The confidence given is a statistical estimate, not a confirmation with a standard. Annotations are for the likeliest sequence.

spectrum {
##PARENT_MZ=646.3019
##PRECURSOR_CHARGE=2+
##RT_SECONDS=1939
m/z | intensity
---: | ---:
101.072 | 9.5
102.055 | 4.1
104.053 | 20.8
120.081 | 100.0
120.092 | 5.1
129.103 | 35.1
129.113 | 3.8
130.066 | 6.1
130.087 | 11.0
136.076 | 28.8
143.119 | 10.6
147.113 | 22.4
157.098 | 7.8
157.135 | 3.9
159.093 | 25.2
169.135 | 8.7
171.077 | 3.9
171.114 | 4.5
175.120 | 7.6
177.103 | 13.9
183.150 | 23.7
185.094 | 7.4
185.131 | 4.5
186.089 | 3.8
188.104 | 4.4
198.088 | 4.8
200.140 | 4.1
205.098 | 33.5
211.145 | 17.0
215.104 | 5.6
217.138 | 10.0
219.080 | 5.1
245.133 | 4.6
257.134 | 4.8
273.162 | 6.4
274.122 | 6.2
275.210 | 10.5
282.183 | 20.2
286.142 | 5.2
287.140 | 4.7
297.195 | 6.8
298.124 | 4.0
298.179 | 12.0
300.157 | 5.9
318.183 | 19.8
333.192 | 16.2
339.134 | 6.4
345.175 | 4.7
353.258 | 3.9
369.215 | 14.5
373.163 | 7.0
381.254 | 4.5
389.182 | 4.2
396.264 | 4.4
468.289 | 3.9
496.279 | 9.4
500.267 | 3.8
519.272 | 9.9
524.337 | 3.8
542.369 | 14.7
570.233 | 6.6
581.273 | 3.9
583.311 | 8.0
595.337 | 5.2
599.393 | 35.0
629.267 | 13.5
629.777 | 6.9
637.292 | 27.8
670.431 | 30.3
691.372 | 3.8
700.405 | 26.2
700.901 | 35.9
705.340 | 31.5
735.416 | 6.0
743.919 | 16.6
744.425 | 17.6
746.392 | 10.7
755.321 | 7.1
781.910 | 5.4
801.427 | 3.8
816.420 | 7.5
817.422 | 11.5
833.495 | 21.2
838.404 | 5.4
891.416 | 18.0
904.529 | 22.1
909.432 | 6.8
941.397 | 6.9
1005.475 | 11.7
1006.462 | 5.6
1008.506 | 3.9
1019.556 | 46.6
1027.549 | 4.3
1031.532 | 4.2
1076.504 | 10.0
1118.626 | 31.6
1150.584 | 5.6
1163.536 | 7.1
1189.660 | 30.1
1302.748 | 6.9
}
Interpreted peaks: 147.113 y1 +K; 333.192 y2 +W; 519.272 y3 +W; 705.340 y5 +GE; 891.416 y6 +W; 1005.475 y7 +N; 1076.504 y8 +A; 1163.536 y9 +S; 287.140 b3 +QSA; 129.103 y1-H2O; 130.087 y1-NH3; 198.088 b2-H2O; 570.233 b5-NH3; 755.321 b7-H2O; 941.397 b8-H2O; 101.072 a1; 188.104 a2; 637.292 precursor-H2O^2; 102.055 Imm-E; 159.093 Imm-W
Ranking:
1. QSANWGEWWK | 99%
Chemical formula: C61H78N16O16; Error: +8.6 ppm; Share of listed intensity explained: 22%; Organism: Acididesulfobacillus acetoxydans; Neutral mass: 1290.589 Da; Residues whose order the peaks leave open: G6-E7

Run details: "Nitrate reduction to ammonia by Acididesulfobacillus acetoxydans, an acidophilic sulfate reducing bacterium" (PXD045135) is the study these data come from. Organism of origin: Acididesulfobacillus acetoxydans. Sample conditions: strain: DSM 29876; material: cells; medium: anoxic basal medium with glycerol and yeast extract; time: mid-exponential phase; treatment: nitrate as electron acceptor (20 mM nitrate). Digest: trypsin. Fragmentation was carried out by HCD, with Orbitrap Exploris 480 as the instrument.